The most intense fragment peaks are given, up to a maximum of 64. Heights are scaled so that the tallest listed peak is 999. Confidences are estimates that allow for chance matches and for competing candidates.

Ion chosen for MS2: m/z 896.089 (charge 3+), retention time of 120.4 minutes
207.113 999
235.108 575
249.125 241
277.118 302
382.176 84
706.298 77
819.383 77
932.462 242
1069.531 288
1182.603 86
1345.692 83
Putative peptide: SFFEADTSLDDLYLHLLEESGER
Probability: 90%
Chemical formula: C119H176N28O43; Matched intensity: 100%; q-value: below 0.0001; Neutral mass: 2685.245 Da
Assignments:
207.113 999 a_2
235.108 575 b_2
249.125 241 internal FE-CO
277.118 302 internal FE
382.176 84 b_3
706.298 77 y_6
819.383 77 y_7
932.462 242 y_8
1069.531 288 y_9
1182.603 86 y_10
1345.692 83 y_11

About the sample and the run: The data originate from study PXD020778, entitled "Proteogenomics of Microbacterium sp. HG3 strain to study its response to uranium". organism=Microbacterium sp. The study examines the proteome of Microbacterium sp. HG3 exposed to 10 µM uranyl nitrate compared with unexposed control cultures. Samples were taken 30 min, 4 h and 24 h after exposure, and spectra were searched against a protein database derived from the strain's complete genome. Conditions of this sample: strain: HG3. For digestion, trypsin was used. Instrument | Q Exactive HF.